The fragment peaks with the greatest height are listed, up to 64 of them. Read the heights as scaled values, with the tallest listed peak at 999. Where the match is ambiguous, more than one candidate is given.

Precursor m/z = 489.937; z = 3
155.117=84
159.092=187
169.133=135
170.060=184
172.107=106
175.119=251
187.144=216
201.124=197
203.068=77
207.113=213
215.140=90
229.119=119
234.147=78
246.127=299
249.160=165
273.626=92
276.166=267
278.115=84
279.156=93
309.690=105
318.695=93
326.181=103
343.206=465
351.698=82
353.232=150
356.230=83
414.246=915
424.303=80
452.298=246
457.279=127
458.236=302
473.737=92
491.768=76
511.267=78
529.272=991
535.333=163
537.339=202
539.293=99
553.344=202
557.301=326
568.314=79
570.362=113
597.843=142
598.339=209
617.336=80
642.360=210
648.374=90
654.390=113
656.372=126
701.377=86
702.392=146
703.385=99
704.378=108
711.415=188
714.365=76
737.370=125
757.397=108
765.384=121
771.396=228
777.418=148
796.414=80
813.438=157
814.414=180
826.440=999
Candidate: RPVVTTGDLDAPAR, fairly confident, 90%
Modified residues: none | Formula: C62H106N20O21 | Monoisotopic mass: 1466.7841 Da | Explained intensity: 52% | Neutral mass: 1466.789 Da
Assigned peaks: 826.440 b8, 529.272 y5, 414.246 y4, 343.206 y3, 458.236 y9++, 175.119 y1, 452.298 b4, 642.360 y6, 553.344 b5, 201.124 internal VT, 711.415 b7, 814.414 y8, 535.333 b5-H2O, 353.232 b3, 229.119 internal DL, 654.390 b6, 757.397 y7, 172.107 y3++, 326.181 y3-NH3, 318.695 b6-H2O++, 424.303 a4, 511.267 y5-H2O

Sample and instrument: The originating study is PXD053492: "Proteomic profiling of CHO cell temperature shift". Origin (species): Cricetulus griseus. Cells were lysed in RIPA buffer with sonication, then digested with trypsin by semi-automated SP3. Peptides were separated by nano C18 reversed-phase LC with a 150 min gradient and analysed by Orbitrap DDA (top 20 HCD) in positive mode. Enzymatic digestion was performed using trypsin. Which instrument and fragmentation? Orbitrap Eclipse and HCD.